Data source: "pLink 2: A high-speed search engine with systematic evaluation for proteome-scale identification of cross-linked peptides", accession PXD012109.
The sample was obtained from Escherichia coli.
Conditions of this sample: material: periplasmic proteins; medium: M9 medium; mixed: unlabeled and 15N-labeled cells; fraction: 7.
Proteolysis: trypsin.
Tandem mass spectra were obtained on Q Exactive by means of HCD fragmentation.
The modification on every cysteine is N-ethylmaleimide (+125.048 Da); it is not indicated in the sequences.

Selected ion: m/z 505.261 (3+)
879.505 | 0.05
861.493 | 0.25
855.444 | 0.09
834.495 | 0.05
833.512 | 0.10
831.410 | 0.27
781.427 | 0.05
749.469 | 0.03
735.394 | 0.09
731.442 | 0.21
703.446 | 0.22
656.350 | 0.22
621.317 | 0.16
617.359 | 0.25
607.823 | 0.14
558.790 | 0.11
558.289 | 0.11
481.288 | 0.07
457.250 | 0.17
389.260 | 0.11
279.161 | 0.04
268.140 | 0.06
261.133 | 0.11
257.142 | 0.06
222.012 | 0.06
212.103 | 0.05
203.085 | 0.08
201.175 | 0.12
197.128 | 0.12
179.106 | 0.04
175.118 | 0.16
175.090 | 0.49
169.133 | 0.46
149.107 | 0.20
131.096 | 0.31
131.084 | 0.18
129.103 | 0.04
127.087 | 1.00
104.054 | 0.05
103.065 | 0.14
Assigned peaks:
y1 +R: 175.118
y4 +PNA: 457.250
y7 +PYN: 831.410
y9 2+ +QR: 558.289
y10 2+ +V: 607.823
y11 2+ +P: 656.350
b2 +AM: 203.085
a2: 175.090
PVQR internal: 481.288
Imm-M: 104.054
y9 2+ M+1: 558.790
Peptide call: AMPVQRPYNPNAR 99%
Bonds covered: 6 of 12
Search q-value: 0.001
Protein's organism: Escherichia coli
Order taken from the database: A1-M2, Q5-R6, P7-N9, P10-A12